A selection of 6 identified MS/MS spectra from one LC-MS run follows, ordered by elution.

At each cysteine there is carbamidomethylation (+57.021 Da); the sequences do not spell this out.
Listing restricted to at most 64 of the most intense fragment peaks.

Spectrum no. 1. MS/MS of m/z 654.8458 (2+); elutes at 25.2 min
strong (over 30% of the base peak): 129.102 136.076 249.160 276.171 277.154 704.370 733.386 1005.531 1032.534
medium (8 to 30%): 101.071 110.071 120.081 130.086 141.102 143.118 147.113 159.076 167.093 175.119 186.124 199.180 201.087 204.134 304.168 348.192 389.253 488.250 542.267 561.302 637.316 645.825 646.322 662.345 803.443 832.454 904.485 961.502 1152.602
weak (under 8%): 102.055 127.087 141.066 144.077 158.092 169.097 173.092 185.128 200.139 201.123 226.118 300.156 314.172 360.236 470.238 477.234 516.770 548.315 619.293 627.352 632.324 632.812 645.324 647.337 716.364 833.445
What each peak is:
y1: 147.11
y3: 389.25
y5: 561.30
y6: 662.35
y7: 733.39
y8: 832.45
y9: 961.50
y10: 1032.53
y10++: 516.77
b2: 277.15
b3: 348.19
b4: 477.23
b6: 647.34
y1-H2O: 129.10
y1-NH3: 130.09
y6-NH3: 645.32
y7-NH3: 716.36
a2: 249.16
internal-TG-H2O: 141.07
internal-TG: 159.08
internal-AT: 173.09
internal-LA: 185.13
internal-AE: 201.09
internal-AEV: 300.16
internal-LAE: 314.17
immonium E: 102.06
immonium Y: 136.08
Proposed sequence: YLAEVATGDNKK, 0.99
Intensity explained: 55%

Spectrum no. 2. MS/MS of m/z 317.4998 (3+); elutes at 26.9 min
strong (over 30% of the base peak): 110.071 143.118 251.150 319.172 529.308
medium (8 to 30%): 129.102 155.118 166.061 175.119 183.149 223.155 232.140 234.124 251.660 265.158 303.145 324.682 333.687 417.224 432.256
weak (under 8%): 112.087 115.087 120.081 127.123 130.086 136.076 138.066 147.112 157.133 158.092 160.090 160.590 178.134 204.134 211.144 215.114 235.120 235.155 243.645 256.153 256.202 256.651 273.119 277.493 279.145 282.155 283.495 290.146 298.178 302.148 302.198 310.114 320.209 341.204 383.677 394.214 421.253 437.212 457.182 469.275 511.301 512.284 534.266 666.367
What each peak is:
y1: 175.12
y2: 290.15
y3: 437.21
y4: 534.27
y6++: 394.21
b2++: 160.59
b3: 417.22
y1-NH3: 158.09
y2-NH3: 273.12
b2-NH3: 303.15
immonium R-NH3: 112.09
immonium F: 120.08
immonium Y: 136.08
Proposed sequence: YRPPFDR, 0.90
Intensity explained: 13%

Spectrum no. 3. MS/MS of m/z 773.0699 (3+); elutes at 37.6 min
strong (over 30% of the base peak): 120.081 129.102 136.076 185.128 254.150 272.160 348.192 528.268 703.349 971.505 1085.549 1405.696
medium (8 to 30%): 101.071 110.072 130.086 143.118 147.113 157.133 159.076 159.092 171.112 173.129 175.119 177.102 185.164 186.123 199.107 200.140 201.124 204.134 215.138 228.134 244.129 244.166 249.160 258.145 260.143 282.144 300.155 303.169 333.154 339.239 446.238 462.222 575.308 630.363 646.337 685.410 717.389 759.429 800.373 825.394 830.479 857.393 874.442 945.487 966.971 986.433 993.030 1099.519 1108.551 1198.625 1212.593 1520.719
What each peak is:
y1: 147.11
y5: 630.36
y6: 717.39
y7: 830.48
y8: 945.49
y9: 1108.55
y12: 1405.70
y12++: 703.35
y13: 1520.72
y17++: 966.97
b2: 185.13
b3: 272.16
y1-H2O: 129.10
y1-NH3: 130.09
b3-H2O: 254.15
a2: 157.13
a3: 244.17
internal-PTT-H2O: 282.14
internal-PTT: 300.16
internal-PTTLD: 528.27
immonium Y: 136.08
Proposed sequence: LASLPTTLDPAEYDISPETRK, 0.99
Intensity explained: 43%

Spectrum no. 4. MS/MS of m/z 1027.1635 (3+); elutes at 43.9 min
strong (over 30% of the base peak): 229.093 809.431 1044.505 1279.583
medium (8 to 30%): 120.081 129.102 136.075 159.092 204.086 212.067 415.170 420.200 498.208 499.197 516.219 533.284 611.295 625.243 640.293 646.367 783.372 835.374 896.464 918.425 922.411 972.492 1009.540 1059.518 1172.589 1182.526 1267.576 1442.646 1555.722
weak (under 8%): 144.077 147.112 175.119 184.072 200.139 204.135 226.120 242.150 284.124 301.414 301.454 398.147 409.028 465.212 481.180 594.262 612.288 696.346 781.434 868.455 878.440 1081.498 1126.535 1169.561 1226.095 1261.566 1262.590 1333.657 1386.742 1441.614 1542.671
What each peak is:
y1: 147.11
y4: 465.21
y5: 625.24
y7: 835.37
y8: 922.41
y10: 1182.53
y11: 1279.58
y11++: 640.29
y12: 1442.65
y13: 1555.72
y19++: 1044.51
y21++: 1169.56
y22++: 1226.10
b2: 229.09
b3: 415.17
b4: 516.22
y1-H2O: 129.10
y11-H2O: 1261.57
b2-NH3: 212.07
b3-NH3: 398.15
b4-H2O: 498.21
b4-NH3: 499.20
b5-H2O: 611.30
internal-PGA: 226.12
internal-PGAGH: 420.20
internal-PGAGHL: 533.28
immonium Y: 136.08
immonium W: 159.09
Proposed sequence: NNWTLLSYPGAGHLIYPPYSPLCCASK, 0.99
Intensity explained: 63%

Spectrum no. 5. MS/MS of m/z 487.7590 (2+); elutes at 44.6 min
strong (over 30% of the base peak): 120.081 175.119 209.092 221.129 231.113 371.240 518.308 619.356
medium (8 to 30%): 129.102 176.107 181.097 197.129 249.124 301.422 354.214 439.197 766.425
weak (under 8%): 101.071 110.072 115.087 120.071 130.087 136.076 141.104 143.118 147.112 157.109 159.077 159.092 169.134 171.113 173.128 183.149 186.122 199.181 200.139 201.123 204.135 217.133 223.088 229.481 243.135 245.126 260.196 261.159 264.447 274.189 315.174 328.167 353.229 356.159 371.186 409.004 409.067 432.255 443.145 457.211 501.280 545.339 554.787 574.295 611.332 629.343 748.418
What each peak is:
y1: 175.12
y2: 274.19
y3: 371.24
y4: 518.31
y5: 619.36
y6: 766.43
b2: 209.09
b3: 356.16
b4: 457.21
y1-H2O: 157.11
y3-H2O: 353.23
y3-NH3: 354.21
y4-NH3: 501.28
y6-H2O: 748.42
b4-H2O: 439.20
a2: 181.10
a3: 328.17
internal-PV-CO: 169.13
internal-PV: 197.13
internal-PF-CO: 217.13
internal-FT-CO: 221.13
internal-FT-H2O: 231.11
internal-PF: 245.13
internal-FT: 249.12
immonium Q: 101.07
immonium F: 120.08
Proposed sequence: [Gln->pyro-Glu]-QPFTFPVR, 0.99
Intensity explained: 78%

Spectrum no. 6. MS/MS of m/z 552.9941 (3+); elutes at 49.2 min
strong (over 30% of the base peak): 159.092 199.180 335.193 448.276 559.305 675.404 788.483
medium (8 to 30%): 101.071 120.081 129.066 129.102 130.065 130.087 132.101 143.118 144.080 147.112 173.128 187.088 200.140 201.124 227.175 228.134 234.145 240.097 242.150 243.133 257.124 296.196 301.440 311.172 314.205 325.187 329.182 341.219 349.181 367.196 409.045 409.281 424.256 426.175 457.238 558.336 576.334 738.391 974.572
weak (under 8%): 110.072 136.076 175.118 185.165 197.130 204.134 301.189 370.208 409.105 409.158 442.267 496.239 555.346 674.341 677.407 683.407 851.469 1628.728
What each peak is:
y1: 147.11
y2: 234.15
y3: 335.19
y4: 448.28
y5: 576.33
y6: 675.40
y7: 788.48
y8: 974.57
b2: 227.18
b3: 314.21
b5: 555.35
b6: 683.41
y1-H2O: 129.10
y1-NH3: 130.09
y3-H2O++: 159.09
y5-NH3: 559.31
b3-H2O: 296.20
b4-H2O: 409.28
b7-H2O: 851.47
a2: 199.18
internal-IS-CO: 173.13
internal-VQ-CO: 200.14
internal-IS: 201.12
internal-VQ: 228.13
internal-IQ: 242.15
internal-QQ: 257.12
internal-SIQ-H2O: 311.17
internal-SIQ: 329.18
internal-LVQ: 341.22
internal-IQQ: 370.21
internal-ISIQ: 442.27
internal-SIQQ: 457.24
immonium Q: 101.07
Proposed sequence: LISIQQWLVQLTSK, 0.99
Intensity explained: 73%

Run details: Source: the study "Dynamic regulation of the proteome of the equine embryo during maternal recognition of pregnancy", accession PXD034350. Sample species: Equus caballus. The study examines how the proteome and transcriptome of the equine embryo change during maternal recognition of pregnancy. Embryos were collected by uterine flushing from mares on days 10 to 13 after ovulation, and proteins were compared mainly between small (≤5 mm) and large (≥7 mm) embryos. Conditions of this sample: material: embryo (conceptus). Digestion protease: trypsin. The spectra come from Q Exactive HF, and fragmentation was by HCD.